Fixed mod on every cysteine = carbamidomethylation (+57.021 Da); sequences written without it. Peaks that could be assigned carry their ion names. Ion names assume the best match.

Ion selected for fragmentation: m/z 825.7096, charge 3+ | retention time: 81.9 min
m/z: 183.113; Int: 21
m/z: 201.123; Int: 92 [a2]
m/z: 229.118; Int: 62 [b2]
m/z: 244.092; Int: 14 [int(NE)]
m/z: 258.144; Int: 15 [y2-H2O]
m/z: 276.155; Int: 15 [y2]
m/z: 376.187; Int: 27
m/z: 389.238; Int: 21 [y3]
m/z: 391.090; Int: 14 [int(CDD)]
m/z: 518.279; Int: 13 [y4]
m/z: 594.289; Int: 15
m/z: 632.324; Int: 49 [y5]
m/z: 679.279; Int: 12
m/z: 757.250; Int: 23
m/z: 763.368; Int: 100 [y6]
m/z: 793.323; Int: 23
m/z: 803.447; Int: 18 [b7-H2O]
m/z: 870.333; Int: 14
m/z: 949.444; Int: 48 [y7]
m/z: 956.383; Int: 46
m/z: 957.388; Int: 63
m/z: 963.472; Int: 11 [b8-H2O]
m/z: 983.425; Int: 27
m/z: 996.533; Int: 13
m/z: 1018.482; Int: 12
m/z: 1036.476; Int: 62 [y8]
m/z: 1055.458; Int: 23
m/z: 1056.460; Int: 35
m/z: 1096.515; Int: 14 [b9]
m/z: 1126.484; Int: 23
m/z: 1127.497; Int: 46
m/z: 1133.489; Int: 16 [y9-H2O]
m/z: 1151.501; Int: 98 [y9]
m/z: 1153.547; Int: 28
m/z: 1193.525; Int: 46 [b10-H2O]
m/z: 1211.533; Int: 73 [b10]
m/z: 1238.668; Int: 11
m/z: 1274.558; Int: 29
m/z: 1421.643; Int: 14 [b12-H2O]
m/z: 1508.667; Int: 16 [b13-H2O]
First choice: EVLIHQTCDDIDSWMNELEK (confidence 99%)
Modifications: only the fixed ones
Molecular formula: C105H163N27O38S2
Theoretical neutral mass: 2474.1094 Da
Error: -1.0 ppm
Intensity explained: 62%
Backbone bonds with an ion: 11 of 19
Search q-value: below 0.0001
Stretches of unproven order: E1-V2, L3-D9, E19-K20

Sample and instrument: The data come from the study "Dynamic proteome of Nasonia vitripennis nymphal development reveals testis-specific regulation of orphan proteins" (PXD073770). The material is from Nasonia vitripennis. Protease used: trypsin. The instrument was Q Exactive HF.